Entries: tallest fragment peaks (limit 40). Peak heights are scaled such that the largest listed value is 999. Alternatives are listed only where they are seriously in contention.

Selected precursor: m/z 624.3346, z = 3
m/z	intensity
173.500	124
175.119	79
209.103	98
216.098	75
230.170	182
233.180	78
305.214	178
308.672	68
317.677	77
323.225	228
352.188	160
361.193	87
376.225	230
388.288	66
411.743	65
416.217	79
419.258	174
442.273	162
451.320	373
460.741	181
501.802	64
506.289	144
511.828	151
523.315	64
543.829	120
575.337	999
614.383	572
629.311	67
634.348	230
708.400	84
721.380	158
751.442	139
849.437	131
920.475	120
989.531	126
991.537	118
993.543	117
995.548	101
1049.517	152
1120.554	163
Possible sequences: {"[Acetyl]-MTARFSLAEEEIK[TMTpro]": "good"}
Modifications: acetylation on the N-terminus and a TMTpro tag on K13; Mass error: -0.6 ppm; Cleavages seen: 4 of 12; Protein match: Zinc finger, MYND-type containing 8 (Zmynd8, A0A0G2K9F7); Position in protein: 1-13
Fragment matches:
173.500	124	none
175.119	79	none
209.103	98	none
216.098	75	none
230.170	182	none
233.180	78	none
305.214	178	cleaved tag
308.672	68	none
317.677	77	none
323.225	228	none
352.188	160	none
361.193	87	none
376.225	230	none
388.288	66	none
411.743	65	none
416.217	79	b(7)-18^2
419.258	174	none
442.273	162	none
451.320	373	y(1)
460.741	181	b(8)^2
501.802	64	none
506.289	144	none
511.828	151	none
523.315	64	none
543.829	120	none
575.337	999	none
614.383	572	none
629.311	67	none
634.348	230	none
708.400	84	none
721.380	158	none
751.442	139	none
849.437	131	b(7)
920.475	120	b(8)
989.531	126	none
991.537	118	none
993.543	117	none
995.548	101	none
1049.517	152	b(9)
1120.554	163	none

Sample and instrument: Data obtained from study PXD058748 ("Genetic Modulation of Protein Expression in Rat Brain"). Material from Rattus norvegicus was analysed. Conditions of this sample: material: whole brain. The sample was digested using trypsin. The measurements used Orbitrap Fusion as the mass spectrometer and HCD for fragmentation.